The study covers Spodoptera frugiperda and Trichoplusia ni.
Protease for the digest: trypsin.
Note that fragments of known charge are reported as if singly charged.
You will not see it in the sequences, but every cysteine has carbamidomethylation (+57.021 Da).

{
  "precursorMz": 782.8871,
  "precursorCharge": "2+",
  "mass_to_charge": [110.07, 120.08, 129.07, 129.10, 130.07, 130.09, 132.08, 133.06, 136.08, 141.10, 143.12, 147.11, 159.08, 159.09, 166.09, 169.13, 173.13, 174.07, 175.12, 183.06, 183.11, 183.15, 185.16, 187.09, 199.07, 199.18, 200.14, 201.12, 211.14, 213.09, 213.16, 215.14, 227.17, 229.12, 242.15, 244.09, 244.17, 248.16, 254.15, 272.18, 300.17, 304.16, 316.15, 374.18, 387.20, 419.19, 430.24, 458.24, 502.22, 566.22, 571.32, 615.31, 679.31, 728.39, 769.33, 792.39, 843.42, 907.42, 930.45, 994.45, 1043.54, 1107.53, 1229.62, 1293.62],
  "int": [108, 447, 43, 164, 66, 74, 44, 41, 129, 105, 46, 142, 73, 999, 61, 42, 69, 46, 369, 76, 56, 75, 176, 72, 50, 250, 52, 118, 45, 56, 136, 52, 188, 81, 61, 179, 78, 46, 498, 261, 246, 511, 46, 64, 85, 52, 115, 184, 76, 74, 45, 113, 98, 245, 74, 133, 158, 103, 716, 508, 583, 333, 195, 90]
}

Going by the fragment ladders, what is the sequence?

Precursor m/z 782.8871, charge 2+, neutral mass 1563.760 Da.

y-ion series, C-terminus onward, starting at 19.018 (water plus a proton):
y1 175.12: +156.10 = R
y2 304.16: +129.04 = E
y3 419.19: +115.03 = D
y4 566.22: +147.03 = M(+15.99)
y5 679.31: +113.09 = L/I
y6 792.39: +113.08 = L/I
y7 907.42: +115.03 = D
y8 994.45: +87.03 = S
y9 1107.53: +113.08 = L/I
y10 1293.62: +186.09 = W
Subtracting the last y ion from MH+: 271.15 = a gap, perhaps D + R

b series, N-terminal end first, starting from the mass of a proton (1.007):
b2 159.08: +158.07 = a gap, perhaps A + S, or G + T
b4 458.24: +299.16 = a gap, perhaps L/I + W
b5 571.32: +113.08 = L/I

From b 159.08, y 1293.62 and the neutral mass: 113.07 = L/I

The steps fix {158.07}LWLSDLLM(ox)DER, where a mass stands for residues that they leave open. Mass does not tell L from I, so L stands for either.

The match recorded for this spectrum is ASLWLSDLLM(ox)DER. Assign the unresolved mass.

- AS: calculated 158.069, observed 158.07
The peptide's calculated mass is 1563.760 Da.

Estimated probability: 99%
Identified fragments: b2+ at 159.08; Imm-W at 159.09; y1+ at 175.12; a3+ at 244.17; b3-H2O+ at 254.15; y2+ at 304.16; internal LSD at 316.15; internal SLW at 387.20; y3+ at 419.19; a4+ at 430.24; b4+ at 458.24; y4-CH4SO+ at 502.22; y4+ at 566.22; b5+ at 571.32; y5-CH4SO+ at 615.31; y5+ at 679.31; y6-CH4SO+ at 728.39; y6+ at 792.39; y7-CH4SO+ at 843.42; y7+ at 907.42; y8-CH4SO+ at 930.45; y8+ at 994.45; y9-CH4SO+ at 1043.54; y9+ at 1107.53; y10-CH4SO+ at 1229.62; y10+ at 1293.62